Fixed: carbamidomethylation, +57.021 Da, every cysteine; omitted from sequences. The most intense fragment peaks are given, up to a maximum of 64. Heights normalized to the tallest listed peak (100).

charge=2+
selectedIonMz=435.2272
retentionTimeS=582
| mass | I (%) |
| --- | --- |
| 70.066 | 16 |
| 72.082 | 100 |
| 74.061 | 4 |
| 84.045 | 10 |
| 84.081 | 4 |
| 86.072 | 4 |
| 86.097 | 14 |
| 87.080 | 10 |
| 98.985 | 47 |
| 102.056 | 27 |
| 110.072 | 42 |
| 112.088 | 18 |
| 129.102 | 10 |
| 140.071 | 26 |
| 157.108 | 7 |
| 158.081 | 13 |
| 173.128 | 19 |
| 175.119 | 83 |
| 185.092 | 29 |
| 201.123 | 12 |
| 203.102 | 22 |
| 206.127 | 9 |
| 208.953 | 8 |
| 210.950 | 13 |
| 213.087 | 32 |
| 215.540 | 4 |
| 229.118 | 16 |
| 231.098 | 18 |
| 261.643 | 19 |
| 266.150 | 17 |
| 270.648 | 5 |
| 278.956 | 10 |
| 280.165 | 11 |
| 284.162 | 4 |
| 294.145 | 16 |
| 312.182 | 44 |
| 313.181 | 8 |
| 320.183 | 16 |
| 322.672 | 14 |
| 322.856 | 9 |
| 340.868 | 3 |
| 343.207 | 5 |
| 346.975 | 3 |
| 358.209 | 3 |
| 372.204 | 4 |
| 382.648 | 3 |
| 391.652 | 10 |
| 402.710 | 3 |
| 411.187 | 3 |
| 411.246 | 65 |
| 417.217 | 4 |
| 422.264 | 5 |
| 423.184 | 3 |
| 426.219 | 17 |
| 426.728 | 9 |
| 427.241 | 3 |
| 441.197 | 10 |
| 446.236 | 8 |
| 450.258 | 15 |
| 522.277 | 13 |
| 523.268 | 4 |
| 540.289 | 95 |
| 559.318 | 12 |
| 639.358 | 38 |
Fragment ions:
175.119: y1
411.246: y3
540.289: y4
270.648: y4 2+
639.358: y5
320.183: y5 2+
231.098: b2
157.108: y1-H2O
522.277: y4-H2O
523.268: y4-NH3
261.643: y4-H2O 2+
213.087: b2-H2O
441.197: b4-H2O
102.056: a1
203.102: a2
426.219: precursor-H2O 2+
173.128: int. TV-CO
201.123: int. TV
229.118: int. VE
72.082: immonium V
74.061: immonium T
84.045: immonium E-H2O
110.072: immonium H
112.088: immonium R-NH3
Putative peptide: ETVEVHR (prob. 0.99)
Modifications: none; Calculated monoisotopic mass: 868.4403 Da; Precursor error: -0.5 ppm; Bonds covered: 4 of 6; Protein's organism: Frankia alni; Order not fixed by the main ion series: E1-T2, V5-H6

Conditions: The sample analysed here came from Frankia alni ACN14a. Sample conditions: strain: ACN14a. The sample was digested using trypsin. Instrument | Q Exactive.